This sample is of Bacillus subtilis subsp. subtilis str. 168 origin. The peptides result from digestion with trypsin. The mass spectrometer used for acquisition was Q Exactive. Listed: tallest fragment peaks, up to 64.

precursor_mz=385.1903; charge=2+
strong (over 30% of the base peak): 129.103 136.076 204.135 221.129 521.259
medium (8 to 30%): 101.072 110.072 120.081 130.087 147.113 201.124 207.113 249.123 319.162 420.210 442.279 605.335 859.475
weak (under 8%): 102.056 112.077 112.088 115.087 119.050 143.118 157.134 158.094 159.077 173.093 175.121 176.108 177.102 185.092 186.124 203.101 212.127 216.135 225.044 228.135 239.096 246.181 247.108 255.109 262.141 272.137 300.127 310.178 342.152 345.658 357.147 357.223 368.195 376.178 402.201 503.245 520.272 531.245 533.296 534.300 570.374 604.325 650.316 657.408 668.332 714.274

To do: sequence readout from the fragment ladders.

The precursor at m/z 385.1903, charge 2+, has a neutral mass of 768.366 Da.

We read the y series from the C-terminus, starting from water plus a proton (19.018):
y1 147.113: +128.095 = K
y2 204.135: +57.022 = G
y3 319.162: +115.027 = maybe D
y4 420.210: +101.048 = T
y5 521.259: +101.049 = T
y6 668.332: +147.073 = F
The last y ion falls 101.04 short of MH+, which corresponds to T

Reading, N- to C-terminus: TFTT<gap 115.027>GK (unresolved stretches are given as masses).

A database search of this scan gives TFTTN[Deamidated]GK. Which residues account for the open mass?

115.027: N[Deamidated], 115.027 by calculation
The peptide's calculated mass is 768.365 Da.

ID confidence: 0.99
Assignments: 147.113 [y1+] | 204.135 [y2+] | 319.162 [y3+] | 420.210 [y4+] | 521.259 [y5+] | 668.332 [y6+] | 249.123 [b2+] | 129.103 [y1-H2O+] | 130.087 [y1-NH3+] | 186.124 [y2-H2O+] | 402.201 [y4-H2O+] | 503.245 [y5-H2O+] | 650.316 [y6-H2O+] | 221.129 [a2+] | 185.092 [internal TT-H2O] | 203.101 [internal TT] | 120.081 [imm(F)]